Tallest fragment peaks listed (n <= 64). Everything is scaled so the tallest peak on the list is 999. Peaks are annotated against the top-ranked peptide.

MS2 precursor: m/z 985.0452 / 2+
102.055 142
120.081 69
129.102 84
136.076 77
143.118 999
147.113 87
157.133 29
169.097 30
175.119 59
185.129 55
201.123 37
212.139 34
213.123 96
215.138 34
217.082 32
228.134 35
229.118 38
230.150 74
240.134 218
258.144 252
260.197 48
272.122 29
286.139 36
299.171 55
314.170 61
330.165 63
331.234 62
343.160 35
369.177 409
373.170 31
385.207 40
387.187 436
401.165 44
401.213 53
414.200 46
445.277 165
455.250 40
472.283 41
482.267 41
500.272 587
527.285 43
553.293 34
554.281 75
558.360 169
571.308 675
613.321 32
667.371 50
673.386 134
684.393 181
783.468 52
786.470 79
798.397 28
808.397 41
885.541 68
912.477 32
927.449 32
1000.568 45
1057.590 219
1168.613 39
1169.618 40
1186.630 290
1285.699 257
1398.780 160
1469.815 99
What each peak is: 147.113 y1, 260.197 y2, 331.234 y3, 445.277 y4, 558.360 y5, 673.386 y6, 786.470 y7, 885.541 y8, 1000.568 y9, 1057.590 y10, 1186.630 y11, 1285.699 y12, 1398.780 y13, 1469.815 y14, 258.144 b2, 387.187 b3, 500.272 b4, 571.308 b5, 684.393 b6, 783.468 b7, 129.102 y1-H2O, 1168.613 y11-H2O, 240.134 b2-H2O, 369.177 b3-H2O, 553.293 b5-H2O, 143.118 a1, 230.150 a2, 157.133 internal-LA-CO, 185.129 internal-LA, 201.123 internal-VE-CO, 217.082 internal-SE, 228.134 internal-LN, 229.118 internal-VE, 272.122 internal-GDV, 286.139 internal-VEG, 299.171 internal-LNA, 314.170 internal-ELA, 330.165 internal-SEL, 343.160 internal-DLN, 385.207 internal-GDVI, 401.165 internal-VEGD, 414.200 internal-DLNA, 102.055 Imm-E, 1169.618 y11-H2O isotope
Possible identities: {"[Carbamidomethyl]-LSELALVEGDVIDLNALK": "fair, 70%"}

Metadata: Protease used: trypsin. How were the spectra acquired? On Q Exactive HF, using HCD.